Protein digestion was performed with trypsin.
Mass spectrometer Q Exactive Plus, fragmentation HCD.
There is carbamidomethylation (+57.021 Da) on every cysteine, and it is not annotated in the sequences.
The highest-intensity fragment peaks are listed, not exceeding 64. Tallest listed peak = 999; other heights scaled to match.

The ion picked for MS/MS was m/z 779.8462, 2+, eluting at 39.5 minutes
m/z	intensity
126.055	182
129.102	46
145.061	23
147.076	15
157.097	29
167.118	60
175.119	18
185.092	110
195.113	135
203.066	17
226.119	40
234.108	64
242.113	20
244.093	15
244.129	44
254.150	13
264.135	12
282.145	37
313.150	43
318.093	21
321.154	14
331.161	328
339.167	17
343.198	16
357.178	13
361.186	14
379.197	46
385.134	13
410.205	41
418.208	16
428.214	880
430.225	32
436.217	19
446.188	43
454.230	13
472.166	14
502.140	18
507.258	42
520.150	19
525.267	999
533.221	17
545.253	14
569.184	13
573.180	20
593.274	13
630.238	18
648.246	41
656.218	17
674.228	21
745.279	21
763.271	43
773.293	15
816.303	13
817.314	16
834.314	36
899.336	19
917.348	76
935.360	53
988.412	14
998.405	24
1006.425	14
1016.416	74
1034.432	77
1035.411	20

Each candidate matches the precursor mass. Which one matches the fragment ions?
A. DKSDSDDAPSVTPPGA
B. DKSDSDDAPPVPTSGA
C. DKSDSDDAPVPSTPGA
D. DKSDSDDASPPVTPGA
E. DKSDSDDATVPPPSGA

The answer is E. b and y ions that find a matching peak: 8 for A, 9 for B, 8 for C, 8 for D and 13 for E.

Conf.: 99%
Explained peaks:
  147.076 y2+
  234.108 y3+
  428.214 y5+
  525.267 y6+
  244.129 b2+
  331.161 b3+
  446.188 b4+
  533.221 b5+
  648.246 b6+
  763.271 b7+
  834.314 b8+
  935.360 b9+
  1034.432 b10+
  410.205 y5-H2O+
  507.258 y6-H2O+
  226.119 b2-H2O+
  313.150 b3-H2O+
  630.238 b6-H2O+
  816.303 b8-H2O+
  917.348 b9-H2O+
  1016.416 b10-H2O+
  145.061 internal SG
  157.097 internal PS-CO
  167.118 internal PP-CO
  185.092 internal PS
  195.113 internal PP
  203.066 internal SD
  242.113 internal PSG
  264.135 internal PPS-H2O
  282.145 internal PPS
  318.093 internal DSD
  339.167 internal PPSG
  379.197 internal PPPS
  436.217 internal PPPSG